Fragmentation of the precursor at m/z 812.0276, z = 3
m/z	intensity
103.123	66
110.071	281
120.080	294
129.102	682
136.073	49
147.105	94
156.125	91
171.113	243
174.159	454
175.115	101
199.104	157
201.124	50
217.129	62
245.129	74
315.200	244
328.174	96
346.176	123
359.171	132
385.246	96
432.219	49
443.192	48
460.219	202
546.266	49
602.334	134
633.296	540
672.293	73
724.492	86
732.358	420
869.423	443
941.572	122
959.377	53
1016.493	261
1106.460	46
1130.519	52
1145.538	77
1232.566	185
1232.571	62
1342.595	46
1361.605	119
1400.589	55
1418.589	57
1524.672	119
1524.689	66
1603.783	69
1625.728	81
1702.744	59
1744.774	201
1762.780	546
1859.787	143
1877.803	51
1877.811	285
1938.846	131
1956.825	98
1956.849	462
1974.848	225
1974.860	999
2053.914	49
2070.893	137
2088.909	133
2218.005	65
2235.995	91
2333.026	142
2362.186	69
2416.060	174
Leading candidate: TPFNPN(+0.98)HTYESEFHVSQNER, 95%
PTMs: deamidation on N6
Calculated mass: 2433.0622 Da
Share of listed intensity explained: 61%
Assignments: {"y4": 546.27, "y5 +S": 633.30, "y6 +V": 732.36, "y7 +H": 869.42, "y8 +F": 1016.49, "y9 +E": 1145.54, "y10 +S": 1232.57, "y11 +E": 1361.61, "y12 +Y": 1524.67, "y13 +T": 1625.73, "y14 +H": 1762.78, "y15 +N(+0.98)": 1877.80, "y16 +P": 1974.86, "y17 +N": 2088.91, "y19 +PF": 2333.03, "b3 +TPF": 346.18, "b4 +N": 460.22, "b6 +PN(+0.98)": 672.29, "b12": 1418.59, "y14-H2O": 1744.77, "y15-H2O": 1859.79, "y16-H2O": 1956.85, "y17-H2O": 2070.89, "b4-NH3": 443.19, "b12-H2O": 1400.59, "a2": 171.11, "internal PF": 245.13, "internal PFN": 359.17, "immonium H": 110.07, "immonium F": 120.08, "immonium Y": 136.07}

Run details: Protein digestion was performed with trypsin.